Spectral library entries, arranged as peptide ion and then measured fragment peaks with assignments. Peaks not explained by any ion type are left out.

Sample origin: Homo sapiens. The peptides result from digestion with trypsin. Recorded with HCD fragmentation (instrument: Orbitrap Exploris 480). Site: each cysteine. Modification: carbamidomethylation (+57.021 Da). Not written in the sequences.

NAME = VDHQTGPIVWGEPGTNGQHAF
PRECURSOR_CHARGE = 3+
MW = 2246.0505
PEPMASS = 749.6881
mass/charge,I,label
110.071,8,Imm-H
159.091,54,Imm-W
244.109,7,internal-WG
286.152,6,internal-VW
373.150,12,internal-WGE
384.185,44,internal-QTGP
455.709,15,y9-H2O++
464.716,56,y9++
480.222,9,b4
581.263,12,b5
595.796,8,b11++
638.286,11,b6
673.307,8,y6
774.353,9,y7
831.376,13,y8
848.422,41,b8
911.411,10,y9-NH3
928.422,100,y9
947.491,61,b9
1114.484,28,y11
1133.579,7,b10
1190.583,8,b11
1300.567,10,y12
1301.573,12,y12 isotope
1319.633,20,b12
Conf.: high